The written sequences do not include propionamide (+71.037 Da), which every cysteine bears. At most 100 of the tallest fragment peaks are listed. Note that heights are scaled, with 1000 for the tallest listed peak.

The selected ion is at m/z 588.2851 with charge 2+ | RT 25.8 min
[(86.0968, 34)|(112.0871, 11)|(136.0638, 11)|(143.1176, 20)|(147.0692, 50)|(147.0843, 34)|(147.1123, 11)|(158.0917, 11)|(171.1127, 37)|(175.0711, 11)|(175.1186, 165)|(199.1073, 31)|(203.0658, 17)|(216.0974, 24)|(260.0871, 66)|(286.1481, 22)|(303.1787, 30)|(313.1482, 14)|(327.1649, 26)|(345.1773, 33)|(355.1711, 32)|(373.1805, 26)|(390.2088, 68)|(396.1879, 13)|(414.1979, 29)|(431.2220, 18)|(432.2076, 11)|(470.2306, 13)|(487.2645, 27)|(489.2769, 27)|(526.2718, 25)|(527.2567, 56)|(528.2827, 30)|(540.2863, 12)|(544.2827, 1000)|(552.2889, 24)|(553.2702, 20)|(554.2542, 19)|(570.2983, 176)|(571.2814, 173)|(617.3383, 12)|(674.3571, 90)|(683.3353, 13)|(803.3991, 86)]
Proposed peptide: SDGLEGQVSGAR (prob. 99%)
Theoretical neutral mass: 1174.5578 Da
Precursor error: -1.9 ppm
Explained intensity: 27%
Protein: 2-hydroxyacyl-CoA lyase 1 (HACL1, F1MVP8)
Position in protein: 10-21
Measured neutral mass: 1174.556 Da
Termini: one end was not made by the enzyme
Order not shown by the fragments: S1-D2, G10-A11
Matched peaks: 86.0968 [imm L/I]; 112.0871 [imm R-17]; 158.0917 [y1-17]; 175.0711 [a2]; 175.1186 [y1]; 203.0658 [b2]; 216.0974 [int. SGA]; 260.0871 [b3]; 286.1481 [y3-17]; 303.1787 [y3]; 373.1805 [y4-17]; 390.2088 [y4]; 414.1979 [int. EGQV]; 489.2769 [y5]; 617.3383 [y6]; 674.3571 [y7]; 803.3991 [y8]

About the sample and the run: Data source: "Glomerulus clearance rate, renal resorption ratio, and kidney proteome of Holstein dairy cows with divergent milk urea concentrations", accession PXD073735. The sample originates from Bos taurus. Proteolysis was carried out with trypsin. Recorded on Q Exactive HF.